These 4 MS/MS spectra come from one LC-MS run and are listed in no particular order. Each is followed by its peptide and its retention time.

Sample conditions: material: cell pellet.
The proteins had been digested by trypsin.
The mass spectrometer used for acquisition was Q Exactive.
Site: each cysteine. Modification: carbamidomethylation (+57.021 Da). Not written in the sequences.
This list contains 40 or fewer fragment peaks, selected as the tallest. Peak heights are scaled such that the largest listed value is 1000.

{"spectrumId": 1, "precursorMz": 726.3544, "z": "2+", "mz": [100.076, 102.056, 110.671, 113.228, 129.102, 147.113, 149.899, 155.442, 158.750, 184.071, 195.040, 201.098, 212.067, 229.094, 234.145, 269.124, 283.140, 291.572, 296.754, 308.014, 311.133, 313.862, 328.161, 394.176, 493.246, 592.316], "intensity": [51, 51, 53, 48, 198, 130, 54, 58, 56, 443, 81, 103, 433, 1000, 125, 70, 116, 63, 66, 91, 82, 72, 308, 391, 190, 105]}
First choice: NNVANSLM(+15.99)VVCSK
Match confidence: 99%
Other candidates: none found
Peak identities:
147.113,y1
234.145,y2
394.176,y3
493.246,y4
592.316,y5
229.094,b2
328.161,b3
129.102,y1-H2O
212.067,b2-NH3
311.133,b3-NH3
201.098,a2
Eluted at 39.7 min

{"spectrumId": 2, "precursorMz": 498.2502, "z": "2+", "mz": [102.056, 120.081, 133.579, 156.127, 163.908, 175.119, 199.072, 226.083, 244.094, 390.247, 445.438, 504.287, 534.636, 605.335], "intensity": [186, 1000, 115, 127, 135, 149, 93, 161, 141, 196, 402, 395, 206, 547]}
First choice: ENFTNSKR
Match confidence: 99%
Other candidates: none found
Peak identities:
175.119,y1
390.247,y3
504.287,y4
605.335,y5
244.094,b2
226.083,b2-H2O
102.056,a1
120.081,imm. F
Eluted at 15.3 min

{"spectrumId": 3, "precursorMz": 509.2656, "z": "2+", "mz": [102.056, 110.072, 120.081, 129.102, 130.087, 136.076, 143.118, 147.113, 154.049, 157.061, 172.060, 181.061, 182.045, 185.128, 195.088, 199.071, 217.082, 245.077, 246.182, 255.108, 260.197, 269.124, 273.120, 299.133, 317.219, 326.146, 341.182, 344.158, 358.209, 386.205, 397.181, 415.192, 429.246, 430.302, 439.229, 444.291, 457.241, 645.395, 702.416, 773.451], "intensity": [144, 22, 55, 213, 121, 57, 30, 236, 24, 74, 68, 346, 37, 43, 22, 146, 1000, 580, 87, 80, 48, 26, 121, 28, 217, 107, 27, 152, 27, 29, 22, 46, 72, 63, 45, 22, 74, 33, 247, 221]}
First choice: DEAGGSAIAVK
Match confidence: 99%
Other candidates: none found
Peak identities:
147.113,y1
246.182,y2
317.219,y3
430.302,y4
645.395,y7
702.416,y8
773.451,y9
245.077,b2
129.102,y1-H2O
130.087,y1-NH3
217.082,a2
185.128,internal-AI
273.120,internal-AGGS
102.056,imm. E
Eluted at 27.4 min

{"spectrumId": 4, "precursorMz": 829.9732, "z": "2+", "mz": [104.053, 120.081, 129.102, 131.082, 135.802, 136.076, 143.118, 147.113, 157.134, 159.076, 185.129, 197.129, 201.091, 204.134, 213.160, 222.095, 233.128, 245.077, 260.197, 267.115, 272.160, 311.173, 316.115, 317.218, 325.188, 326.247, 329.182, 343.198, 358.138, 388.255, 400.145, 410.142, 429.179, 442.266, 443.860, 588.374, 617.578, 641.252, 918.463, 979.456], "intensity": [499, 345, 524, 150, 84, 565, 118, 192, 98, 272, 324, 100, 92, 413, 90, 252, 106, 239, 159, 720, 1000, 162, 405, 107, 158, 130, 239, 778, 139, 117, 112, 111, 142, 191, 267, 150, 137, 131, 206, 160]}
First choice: SALAVVSDSQLSIAIGK
Match confidence: 99%
Other candidates: none found
Peak identities:
147.113,y1
204.134,y2
317.218,y3
388.255,y4
588.374,y6
159.076,b2
272.160,b3
343.198,b4
442.266,b5
129.102,y1-H2O
325.188,b4-H2O
131.082,a2
311.173,internal-SQL-H2O
329.182,internal-SQL
Eluted at 61.1 min